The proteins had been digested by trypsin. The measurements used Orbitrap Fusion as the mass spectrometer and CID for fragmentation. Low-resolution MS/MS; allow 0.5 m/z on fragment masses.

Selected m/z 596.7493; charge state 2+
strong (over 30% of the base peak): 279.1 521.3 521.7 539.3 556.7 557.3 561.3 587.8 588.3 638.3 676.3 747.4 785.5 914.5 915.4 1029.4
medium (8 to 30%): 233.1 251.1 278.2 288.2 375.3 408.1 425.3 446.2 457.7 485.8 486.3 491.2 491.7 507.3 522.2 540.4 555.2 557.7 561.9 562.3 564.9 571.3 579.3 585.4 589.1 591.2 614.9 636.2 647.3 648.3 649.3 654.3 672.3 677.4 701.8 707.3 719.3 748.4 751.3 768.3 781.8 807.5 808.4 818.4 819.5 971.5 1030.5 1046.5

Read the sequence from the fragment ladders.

Precursor (2+) at m/z 596.7493: neutral mass 1191.484 Da.

y-ion series, C-terminus onward, starting at 19.018 (water plus a proton):
y2 278.2: +259.2 = a gap consistent with C(+57.02) + V, or K/Q + M
y3 425.3: +147.1 = F
y4 539.3: +114.0 = N
y5 638.3: +99.0 = V
y6 785.5: +147.2 = a mass that would fit F, or M(+15.99)
y7 914.5: +129.0 = E
y8 1029.4: +114.9 = D
From the final y ion to the full peptide (MH+): 163.1 = Y

b-ion ladder, read starting at the N-terminus, from a single proton (1.007):
b2 279.1: +278.1 = a gap consistent with D + Y, or F + M, or M + M(+15.99)
b3 408.1: +129.0 = E
b4 555.2: +147.1 = a mass that would fit F, or M(+15.99)
b5 654.3: +99.1 = V
b6 768.3: +114.0 = N
b8 1046.5: +278.2 = a gap consistent with D + Y, or F + M, or M + M(+15.99)
From the final b ion to the whole peptide (MH+ minus water): 128.0 = K/Q

Joining the ladders at b 1046.5 and y 278.2: 131.2 = M

That gives YDE(147.1 Da)VNFM(K/Q); these steps do not settle the rest.

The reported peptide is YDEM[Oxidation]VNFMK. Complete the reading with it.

M[Oxidation] weighs 147.035, for the gap of 147.1.
Its calculated mass is 1191.494 Da, and the precursor gives 1191.484.

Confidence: 0.99
Marked peaks: 587.8 [prec-18(2+)] | 914.5 [y7] | 539.3 [y4] | 279.1 [b2] | 638.3 [y5] | 1029.4 [y8] | 785.5 [y6] | 425.3 [y3] | 555.2 [b4] | 278.2 [y2] | 654.3 [b5] | 1046.5 [b8] | 1030.5 [y8+i] | 457.7 [y7(2+)] | 251.1 [a2] | 540.4 [y4+i] | 408.1 [b3] | 636.2 [b5-18] | 751.3 [b6-17] | 768.3 [b6]